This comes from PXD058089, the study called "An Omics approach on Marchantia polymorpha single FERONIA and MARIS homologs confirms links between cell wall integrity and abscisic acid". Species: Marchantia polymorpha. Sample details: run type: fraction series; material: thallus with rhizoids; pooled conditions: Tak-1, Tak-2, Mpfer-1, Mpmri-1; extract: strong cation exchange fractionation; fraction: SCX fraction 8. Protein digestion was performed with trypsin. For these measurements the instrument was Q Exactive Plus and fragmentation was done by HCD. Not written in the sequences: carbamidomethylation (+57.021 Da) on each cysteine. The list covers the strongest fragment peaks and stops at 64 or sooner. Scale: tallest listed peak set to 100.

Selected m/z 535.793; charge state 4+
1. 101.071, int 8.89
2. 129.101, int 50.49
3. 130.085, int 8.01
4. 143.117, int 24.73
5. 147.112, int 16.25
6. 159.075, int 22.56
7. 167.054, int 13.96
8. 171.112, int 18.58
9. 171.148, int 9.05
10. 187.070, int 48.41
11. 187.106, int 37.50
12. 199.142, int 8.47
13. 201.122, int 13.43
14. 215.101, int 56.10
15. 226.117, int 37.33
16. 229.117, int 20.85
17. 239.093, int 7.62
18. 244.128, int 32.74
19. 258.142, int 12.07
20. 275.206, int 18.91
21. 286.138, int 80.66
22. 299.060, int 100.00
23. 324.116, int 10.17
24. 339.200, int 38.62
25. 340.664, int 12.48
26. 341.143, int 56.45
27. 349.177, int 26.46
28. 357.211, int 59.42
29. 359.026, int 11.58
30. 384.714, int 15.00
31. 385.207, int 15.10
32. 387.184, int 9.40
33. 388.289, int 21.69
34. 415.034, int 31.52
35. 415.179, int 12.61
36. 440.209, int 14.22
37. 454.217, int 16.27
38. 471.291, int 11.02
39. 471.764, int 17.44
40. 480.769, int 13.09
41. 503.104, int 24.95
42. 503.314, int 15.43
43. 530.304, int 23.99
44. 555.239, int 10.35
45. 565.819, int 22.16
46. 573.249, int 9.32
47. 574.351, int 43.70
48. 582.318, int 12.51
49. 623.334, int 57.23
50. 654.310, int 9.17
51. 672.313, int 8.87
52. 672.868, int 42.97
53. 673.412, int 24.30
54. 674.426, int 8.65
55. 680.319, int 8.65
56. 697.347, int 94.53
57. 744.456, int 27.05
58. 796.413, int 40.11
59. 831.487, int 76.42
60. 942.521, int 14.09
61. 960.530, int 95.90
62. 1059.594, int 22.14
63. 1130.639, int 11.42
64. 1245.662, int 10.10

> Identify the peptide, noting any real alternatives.
DKLPQDVVDAVESAVADLKK
Match confidence: 0.99

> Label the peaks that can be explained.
[(101.071, "imm(Q)"), (129.101, "y1-18"), (130.085, "y1-17"), (143.117, "int. AV-28"), (147.112, "y1"), (159.075, "int. SA"), (171.112, "int. AV"), (171.148, "int. VV-28"), (187.070, "int. DA"), (187.106, "int. DV-28"), (199.142, "int. VV"), (201.122, "int. VE-28"), (215.101, "int. DV"), (226.117, "b2-18"), (229.117, "int. VE"), (244.128, "b2"), (258.142, "int. SAV"), (275.206, "y2"), (286.138, "int. VDA"), (339.200, "b3-18"), (340.664, "b6-17(2+)"), (341.143, "int. PQD"), (349.177, "b6(2+)"), (357.211, "b3"), (385.207, "int. VVDA"), (387.184, "int. AVES"), (388.289, "y3"), (415.179, "int. DAVE"), (440.209, "int. PQDV"), (471.764, "y9-18(2+)"), (480.769, "y9(2+)"), (503.314, "y4"), (530.304, "y10(2+)"), (565.819, "y11(2+)"), (574.351, "y5"), (582.318, "b5"), (623.334, "y12(2+)"), (672.868, "y13(2+)"), (680.319, "b6-17"), (697.347, "b6"), (744.456, "y7"), (796.413, "b7"), (831.487, "y8"), (942.521, "y9-18"), (960.530, "y9"), (1059.594, "y10"), (1130.639, "y11"), (1245.662, "y12")]